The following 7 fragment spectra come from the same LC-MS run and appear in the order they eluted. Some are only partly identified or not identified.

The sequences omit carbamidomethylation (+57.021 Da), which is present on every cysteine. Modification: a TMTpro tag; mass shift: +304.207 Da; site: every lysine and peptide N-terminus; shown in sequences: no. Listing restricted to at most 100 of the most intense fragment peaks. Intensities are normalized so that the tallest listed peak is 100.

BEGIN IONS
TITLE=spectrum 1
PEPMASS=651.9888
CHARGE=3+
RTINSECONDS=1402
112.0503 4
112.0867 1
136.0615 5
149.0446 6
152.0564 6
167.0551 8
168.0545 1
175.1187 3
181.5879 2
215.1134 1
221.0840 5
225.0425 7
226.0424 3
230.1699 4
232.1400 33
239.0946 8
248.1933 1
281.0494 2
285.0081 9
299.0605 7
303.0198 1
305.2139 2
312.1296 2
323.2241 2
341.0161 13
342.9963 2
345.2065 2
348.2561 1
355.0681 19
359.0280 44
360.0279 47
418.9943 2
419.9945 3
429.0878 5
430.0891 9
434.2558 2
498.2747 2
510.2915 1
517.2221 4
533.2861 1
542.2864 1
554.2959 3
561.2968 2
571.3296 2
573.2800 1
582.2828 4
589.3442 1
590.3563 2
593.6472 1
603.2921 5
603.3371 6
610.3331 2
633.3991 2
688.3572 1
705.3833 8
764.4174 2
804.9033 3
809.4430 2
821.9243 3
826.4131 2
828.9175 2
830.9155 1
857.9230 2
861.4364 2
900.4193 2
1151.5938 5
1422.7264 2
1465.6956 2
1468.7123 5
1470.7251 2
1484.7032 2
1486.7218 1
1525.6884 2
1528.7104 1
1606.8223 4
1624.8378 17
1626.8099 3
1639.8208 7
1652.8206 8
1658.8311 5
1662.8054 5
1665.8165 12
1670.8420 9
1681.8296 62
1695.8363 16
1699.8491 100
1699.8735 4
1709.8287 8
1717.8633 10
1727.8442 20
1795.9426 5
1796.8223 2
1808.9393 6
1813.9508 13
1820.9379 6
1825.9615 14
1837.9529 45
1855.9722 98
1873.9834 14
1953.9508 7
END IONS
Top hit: ERDSS(+79.97)SEKDGR
Confidence: tentative
Also possible: ERDS(+79.97)SSEKDGR, doubtful; ERDSSS(+79.97)EKDGR, doubtful
Fragment assignments, taking the likeliest candidate: y2 at 232.1400; b9-H3PO4 at 1624.8378; b3 at 705.3833; precursor at 1953.9508; y8-H3PO4 at 1151.5938; y1 at 175.1187; b1 at 434.2558; y10-H3PO4 at 1422.7264; b2 at 590.3563; whole tag at 305.2139; y6²⁺ at 498.2747; b5-H3PO4 at 861.4364; Imm-R-NH3 at 112.0867; b3-NH3 at 688.3572; y2-NH3 at 215.1134

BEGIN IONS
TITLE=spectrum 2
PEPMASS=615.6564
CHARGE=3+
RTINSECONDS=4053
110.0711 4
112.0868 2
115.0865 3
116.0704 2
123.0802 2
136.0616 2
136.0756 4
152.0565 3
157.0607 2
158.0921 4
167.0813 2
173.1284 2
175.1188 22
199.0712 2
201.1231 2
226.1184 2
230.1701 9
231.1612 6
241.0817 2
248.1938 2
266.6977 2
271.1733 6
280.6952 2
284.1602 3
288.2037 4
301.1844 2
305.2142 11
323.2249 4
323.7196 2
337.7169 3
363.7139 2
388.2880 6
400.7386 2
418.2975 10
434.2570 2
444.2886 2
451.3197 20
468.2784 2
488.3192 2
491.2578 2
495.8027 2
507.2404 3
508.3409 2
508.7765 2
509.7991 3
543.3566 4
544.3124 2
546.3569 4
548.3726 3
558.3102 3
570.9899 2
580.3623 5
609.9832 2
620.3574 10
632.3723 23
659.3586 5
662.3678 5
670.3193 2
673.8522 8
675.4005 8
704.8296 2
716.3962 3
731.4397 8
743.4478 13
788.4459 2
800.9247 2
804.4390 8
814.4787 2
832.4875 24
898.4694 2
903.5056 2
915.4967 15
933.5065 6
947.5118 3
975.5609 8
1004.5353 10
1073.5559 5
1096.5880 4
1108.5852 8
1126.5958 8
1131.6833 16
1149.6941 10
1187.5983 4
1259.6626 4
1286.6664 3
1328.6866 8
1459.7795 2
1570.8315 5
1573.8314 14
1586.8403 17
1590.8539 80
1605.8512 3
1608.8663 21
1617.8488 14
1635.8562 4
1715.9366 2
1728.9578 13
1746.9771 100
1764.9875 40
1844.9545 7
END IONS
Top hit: RVNS(+79.97)GDTVGSSLLR
Confidence: confident
Fragment assignments: y8 at 832.4875; y6 at 632.3723; y1 at 175.1188; b6-H3PO4 at 915.4967; b4-H3PO4 at 743.4478; whole tag at 305.2142; y10 at 1004.5353; y7 at 731.4397; b11-H3PO4²⁺ at 673.8522; precursor at 1844.9545; y2-NH3 at 271.1733; b1²⁺ at 231.1612; y11-H3PO4 at 1073.5559; y12-H3PO4 at 1187.5983; b10-H3PO4 at 1259.6626; y2 at 288.2037; y1-NH3 at 158.0921; b2-NH3 at 543.3566; b3²⁺ at 337.7169; y9 at 947.5118; y13-H3PO4 at 1286.6664; b6²⁺ at 507.2404; b8-H3PO4²⁺ at 558.3102; b12-H3PO4 at 1459.7795; b10-H2O²⁺ at 670.3193; b7-H3PO4²⁺ at 508.7765; b5-H3PO4²⁺ at 400.7386; b2²⁺ at 280.6952; Imm-R-NH3 at 112.0868; precursor-NH3³⁺ at 609.9832; y8-H2O at 814.4787; y4 at 488.3192

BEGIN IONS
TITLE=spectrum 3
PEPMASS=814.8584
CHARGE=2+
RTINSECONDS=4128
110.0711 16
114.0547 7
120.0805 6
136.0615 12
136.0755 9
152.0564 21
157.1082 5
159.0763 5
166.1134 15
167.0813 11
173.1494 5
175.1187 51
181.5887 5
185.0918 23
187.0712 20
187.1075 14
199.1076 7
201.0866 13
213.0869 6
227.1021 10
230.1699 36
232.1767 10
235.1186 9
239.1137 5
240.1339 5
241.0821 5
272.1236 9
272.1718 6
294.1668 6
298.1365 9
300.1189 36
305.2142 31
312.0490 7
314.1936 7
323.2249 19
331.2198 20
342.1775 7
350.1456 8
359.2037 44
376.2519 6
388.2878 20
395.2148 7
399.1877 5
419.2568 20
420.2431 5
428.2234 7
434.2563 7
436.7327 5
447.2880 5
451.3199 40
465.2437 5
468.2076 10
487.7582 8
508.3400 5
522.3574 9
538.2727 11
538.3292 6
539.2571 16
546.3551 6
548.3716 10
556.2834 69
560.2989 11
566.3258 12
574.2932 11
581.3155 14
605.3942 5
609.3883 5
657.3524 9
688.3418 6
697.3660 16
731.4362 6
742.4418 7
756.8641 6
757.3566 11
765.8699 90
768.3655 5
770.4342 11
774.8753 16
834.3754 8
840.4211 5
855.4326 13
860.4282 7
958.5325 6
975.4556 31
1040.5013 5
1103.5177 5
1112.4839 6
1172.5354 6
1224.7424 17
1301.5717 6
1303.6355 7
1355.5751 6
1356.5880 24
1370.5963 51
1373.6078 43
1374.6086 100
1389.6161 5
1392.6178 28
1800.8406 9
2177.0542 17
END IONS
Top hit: NFMYDQS(+79.97)PSR
Confidence: confident
Fragment assignments: precursor-H3PO4²⁺ at 765.8699; y5-H3PO4 at 556.2834; y1 at 175.1187; y3 at 359.2037; whole tag at 305.2142; b5 at 975.4556; b1 at 419.2568; b3 at 697.3660; b2 at 566.3258; Imm-Y at 136.0755; y7-H3PO4 at 834.3754; y3-NH3 at 342.1775; y4-H3PO4 at 428.2234; b4 at 860.4282; Imm-F at 120.0805; y9-H3PO4 at 1112.4839; a2 at 538.3292; b7-H3PO4 at 1172.5354; b6 at 1103.5177; y1-H2O at 157.1082

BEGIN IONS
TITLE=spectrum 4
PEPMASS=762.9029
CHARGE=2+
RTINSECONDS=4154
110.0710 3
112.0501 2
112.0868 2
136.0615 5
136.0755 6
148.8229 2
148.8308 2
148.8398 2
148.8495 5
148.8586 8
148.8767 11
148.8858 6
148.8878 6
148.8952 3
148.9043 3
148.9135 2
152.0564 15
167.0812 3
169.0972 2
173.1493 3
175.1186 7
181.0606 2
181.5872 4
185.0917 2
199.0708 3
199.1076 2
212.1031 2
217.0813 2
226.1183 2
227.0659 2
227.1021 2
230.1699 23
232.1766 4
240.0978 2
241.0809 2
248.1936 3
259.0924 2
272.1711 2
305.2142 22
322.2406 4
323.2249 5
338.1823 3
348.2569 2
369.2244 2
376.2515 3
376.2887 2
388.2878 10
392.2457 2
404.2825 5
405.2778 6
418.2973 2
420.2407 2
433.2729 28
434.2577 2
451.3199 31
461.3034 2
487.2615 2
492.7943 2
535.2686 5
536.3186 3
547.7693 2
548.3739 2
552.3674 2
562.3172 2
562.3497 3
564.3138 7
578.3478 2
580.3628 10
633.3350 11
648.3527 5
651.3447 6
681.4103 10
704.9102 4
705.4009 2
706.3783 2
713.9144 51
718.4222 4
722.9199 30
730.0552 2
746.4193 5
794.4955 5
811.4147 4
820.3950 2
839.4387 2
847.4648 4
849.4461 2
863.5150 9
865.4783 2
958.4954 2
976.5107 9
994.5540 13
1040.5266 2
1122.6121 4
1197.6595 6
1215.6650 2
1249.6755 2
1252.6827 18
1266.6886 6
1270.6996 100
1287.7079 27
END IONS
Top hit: QMS(+79.97)LTEK
Confidence: confident
Fragment assignments: precursor-H3PO4²⁺ at 713.9144; y1 at 451.3199; b1 at 433.2729; whole tag at 305.2142; y6-H3PO4 at 994.5540; b3-H3PO4 at 633.3350; y2 at 580.3628; y3 at 681.4103; y5-H3PO4 at 863.5150; b6-H3PO4 at 976.5107; b2 at 564.3138; a1 at 405.2778; b4-H3PO4 at 746.4193; y4 at 794.4955; b5-H3PO4 at 847.4648; y2-H2O at 562.3497; a2 at 536.3186

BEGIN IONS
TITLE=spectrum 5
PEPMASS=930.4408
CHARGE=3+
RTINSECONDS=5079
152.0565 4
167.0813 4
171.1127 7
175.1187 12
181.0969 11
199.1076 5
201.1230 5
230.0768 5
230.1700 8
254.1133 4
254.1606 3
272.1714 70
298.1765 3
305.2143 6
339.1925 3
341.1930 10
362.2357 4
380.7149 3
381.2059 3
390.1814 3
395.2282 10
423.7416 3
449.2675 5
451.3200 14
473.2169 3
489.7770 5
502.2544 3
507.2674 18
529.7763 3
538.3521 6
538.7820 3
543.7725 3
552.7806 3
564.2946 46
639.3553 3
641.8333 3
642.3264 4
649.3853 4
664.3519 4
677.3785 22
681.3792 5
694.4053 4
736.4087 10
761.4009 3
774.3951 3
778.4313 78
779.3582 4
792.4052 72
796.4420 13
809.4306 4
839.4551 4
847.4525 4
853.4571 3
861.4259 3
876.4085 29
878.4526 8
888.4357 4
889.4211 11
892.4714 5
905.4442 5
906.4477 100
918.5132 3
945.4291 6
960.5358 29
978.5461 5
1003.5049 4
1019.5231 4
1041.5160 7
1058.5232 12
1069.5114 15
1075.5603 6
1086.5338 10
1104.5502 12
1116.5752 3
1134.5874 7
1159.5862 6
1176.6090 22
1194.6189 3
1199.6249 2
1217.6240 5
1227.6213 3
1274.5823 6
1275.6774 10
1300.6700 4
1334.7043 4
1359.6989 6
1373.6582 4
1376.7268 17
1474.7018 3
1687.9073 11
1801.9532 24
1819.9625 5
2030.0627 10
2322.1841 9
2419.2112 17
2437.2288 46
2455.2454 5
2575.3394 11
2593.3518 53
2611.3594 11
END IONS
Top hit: GSDIDNPTLTVTDIS(+79.97)PPSRS(+79.97)PR
Confidence: fairly confident
Also possible: GSDIDNPTLTVT(+79.97)DISPPSRS(+79.97)PR, doubtful
Fragment assignments, taking the likeliest candidate: b6 at 906.4477; y7-H3PO4 at 778.4313; b5 at 792.4052; y2 at 272.1714; b3 at 564.2946; y7 at 876.4085; b4 at 677.3785; y1 at 175.1187; b8 at 1104.5502; y9-H3PO4 at 1058.5232; b6-NH3 at 889.4211; PT-H2O internal at 181.0969; b8-H2O at 1086.5338; y3-H3PO4 at 341.1930; a6 at 878.4526; PT-CO internal at 171.1127; y8-H3PO4 at 945.4291; whole tag at 305.2143; y11-H3PO4 at 1274.5823; b2 at 449.2675; b9 at 1217.6240; PT internal at 199.1076; TV internal at 201.1230; y6-H3PO4 at 681.3792; DN internal at 230.0768; a4 at 649.3853; b10-H2O at 1300.6700; b6-H2O at 888.4357; b1 at 362.2357; y6 at 779.3582; b7 at 1003.5049; y12-H3PO4 at 1373.6582; y6²⁺ at 390.1814; y13-H3PO4 at 1474.7018; b5-H2O at 774.3951; y8-H3PO4²⁺ at 473.2169; y2-H2O at 254.1606; b9-H2O at 1199.6249

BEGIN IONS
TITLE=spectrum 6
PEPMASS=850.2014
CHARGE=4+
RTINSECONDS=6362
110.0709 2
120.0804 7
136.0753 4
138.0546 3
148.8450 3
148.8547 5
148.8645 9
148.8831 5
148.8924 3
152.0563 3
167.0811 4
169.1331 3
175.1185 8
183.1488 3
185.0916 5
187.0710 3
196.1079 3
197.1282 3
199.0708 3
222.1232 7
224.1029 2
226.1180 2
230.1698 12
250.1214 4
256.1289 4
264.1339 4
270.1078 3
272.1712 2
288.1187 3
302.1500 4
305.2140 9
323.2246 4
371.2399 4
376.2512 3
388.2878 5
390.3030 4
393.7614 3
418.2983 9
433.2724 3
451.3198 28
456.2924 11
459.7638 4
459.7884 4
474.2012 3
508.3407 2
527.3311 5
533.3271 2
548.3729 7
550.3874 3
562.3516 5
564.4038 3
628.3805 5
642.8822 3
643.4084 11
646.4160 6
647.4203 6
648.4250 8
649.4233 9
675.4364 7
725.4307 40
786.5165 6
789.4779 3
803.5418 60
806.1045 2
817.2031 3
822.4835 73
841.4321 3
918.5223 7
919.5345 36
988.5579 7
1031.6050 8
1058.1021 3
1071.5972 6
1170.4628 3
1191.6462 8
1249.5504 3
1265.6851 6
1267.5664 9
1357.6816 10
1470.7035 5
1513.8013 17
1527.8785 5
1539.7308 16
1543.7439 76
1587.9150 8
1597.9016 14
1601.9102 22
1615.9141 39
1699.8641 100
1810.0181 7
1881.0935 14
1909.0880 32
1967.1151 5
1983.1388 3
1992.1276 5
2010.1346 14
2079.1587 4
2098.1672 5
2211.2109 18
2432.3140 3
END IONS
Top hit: LSGINEIPRPFSPPVTSNTS(+79.97)PPPTAPLAR
Confidence: fairly confident
Fragment assignments: y8 at 822.4835; y7 at 725.4307; b12 at 1615.9141; y9 at 919.5345; b15 at 1909.0880; b18 at 2211.2109; a15 at 1881.0935; b12-H2O at 1597.9016; b16 at 2010.1346; y4 at 456.2924; whole tag at 305.2140; b1 at 418.2983; a12 at 1587.9150; y23-H3PO4²⁺ at 1191.6462; y1 at 175.1185; b7 at 1031.6050; Imm-F at 120.0804; b6 at 918.5223; b14 at 1810.0181; y10-H3PO4 at 988.5579; b4 at 675.4364; b16-H2O at 1992.1276; y6 at 628.3805; y5 at 527.3311; b3 at 562.3516; b17-H2O at 2079.1587; a1 at 390.3030; b9²⁺ at 642.8822; b5 at 789.4779

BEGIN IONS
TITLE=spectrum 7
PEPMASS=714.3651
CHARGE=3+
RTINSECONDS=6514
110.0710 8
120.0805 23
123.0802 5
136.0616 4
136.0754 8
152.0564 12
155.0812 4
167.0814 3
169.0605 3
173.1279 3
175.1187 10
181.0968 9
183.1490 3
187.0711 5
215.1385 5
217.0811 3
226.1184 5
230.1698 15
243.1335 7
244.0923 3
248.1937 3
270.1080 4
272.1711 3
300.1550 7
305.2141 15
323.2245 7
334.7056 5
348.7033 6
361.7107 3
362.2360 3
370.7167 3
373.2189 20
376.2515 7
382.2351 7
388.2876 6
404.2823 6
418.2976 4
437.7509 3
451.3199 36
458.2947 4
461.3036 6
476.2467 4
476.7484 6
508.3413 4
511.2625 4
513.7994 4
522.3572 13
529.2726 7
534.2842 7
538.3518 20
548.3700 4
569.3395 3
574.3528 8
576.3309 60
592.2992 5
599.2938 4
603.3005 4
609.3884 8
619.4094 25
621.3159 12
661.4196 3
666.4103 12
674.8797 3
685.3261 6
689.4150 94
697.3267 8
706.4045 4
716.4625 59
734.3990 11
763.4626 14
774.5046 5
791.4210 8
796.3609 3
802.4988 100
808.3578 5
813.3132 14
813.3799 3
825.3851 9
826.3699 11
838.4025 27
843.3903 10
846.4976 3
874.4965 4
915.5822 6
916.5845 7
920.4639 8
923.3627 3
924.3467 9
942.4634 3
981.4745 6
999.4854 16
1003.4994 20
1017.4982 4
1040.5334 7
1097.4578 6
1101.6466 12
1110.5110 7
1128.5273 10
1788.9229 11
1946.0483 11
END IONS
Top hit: GVDLLLEGVQGESS(+79.97)PTR
Confidence: leaning
Also possible: GVDLLLEGVQGES(+79.97)SPTR, doubtful
Fragment assignments, taking the likeliest candidate: b5 at 802.4988; b4 at 689.4150; b3 at 576.3309; y3 at 373.2189; y10-H3PO4 at 999.4854; whole tag at 305.2141; y7 at 813.3132; b8 at 1101.6466; y14-H3PO4²⁺ at 734.3990; y1 at 175.1187; y8-H3PO4 at 843.3903; y11-H3PO4 at 1128.5273; y8-NH3 at 924.3467; LEG internal at 300.1550; b6+i at 916.5845; y5-H3PO4 at 529.2726; b6 at 915.5822; y10 at 1097.4578; b2 at 461.3036; a5 at 774.5046; b1 at 362.2360; a4 at 661.4196; y9-H3PO4 at 942.4634; y8-H2O at 923.3627

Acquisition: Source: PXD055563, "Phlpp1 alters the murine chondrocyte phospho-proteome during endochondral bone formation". Taxonomy: Mus musculus. Sample conditions: material: chondrocytes; extract: phosphopeptide enriched (Fe-NTA); fraction: 09. Peptides were generated by digestion with trypsin. Instrument for these spectra: Orbitrap Fusion Lumos.